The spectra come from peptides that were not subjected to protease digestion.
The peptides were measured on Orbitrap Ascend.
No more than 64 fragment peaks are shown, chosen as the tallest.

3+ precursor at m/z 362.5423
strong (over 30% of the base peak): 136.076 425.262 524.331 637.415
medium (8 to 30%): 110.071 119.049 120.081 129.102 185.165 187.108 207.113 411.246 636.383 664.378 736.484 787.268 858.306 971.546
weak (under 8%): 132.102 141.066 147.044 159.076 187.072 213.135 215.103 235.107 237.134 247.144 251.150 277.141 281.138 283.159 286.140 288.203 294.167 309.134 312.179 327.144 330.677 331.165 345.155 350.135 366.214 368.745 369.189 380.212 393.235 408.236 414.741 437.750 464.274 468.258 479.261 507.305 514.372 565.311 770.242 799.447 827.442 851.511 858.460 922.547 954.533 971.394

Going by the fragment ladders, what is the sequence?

The uncharged mass of the precursor at m/z 362.5423 (3+) is 1084.605 Da.

y ions, from the C-terminus, starting at water plus a proton (19.018):
y1 132.102: +113.084 = L/I
y2 288.203: +156.101 = R
y3 425.262: +137.059 = H
y4 524.331: +99.069 = V
y5 637.415: +113.084 = L/I
y6 736.484: +99.069 = V
y7 851.511: +115.027 = D
y8 922.547: +71.036 = A
What is left from the last y ion to MH+: 163.07 = Y

b ions, from the N-terminus, starting at a proton (1.007):
b2 235.107: +234.100 = a gap consistent with A + Y, or F + S, or H + P
b3 350.135: +115.028 = D

So the match is YADVIVHRL, and its mass works out to 1084.603 Da. The mass differences alone cannot distinguish L from I.

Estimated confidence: 0.99
Labelled peaks: 132.102: y1 | 288.203: y2 | 425.262: y3 | 213.135: y3(2+) | 524.331: y4 | 637.415: y5 | 736.484: y6 | 368.745: y6(2+) | 851.511: y7 | 922.547: y8 | 235.107: b2 | 350.135: b3 | 408.236: y3-NH3 | 507.305: y4-NH3 | 207.113: a2 | 159.076: int. AD-CO | 187.072: int. AD | 187.108: int. DV-CO | 215.103: int. DV | 237.134: int. VH | 286.140: int. ADV | 294.167: int. HR | 393.235: int. VHR | 110.071: immonium H | 136.076: immonium Y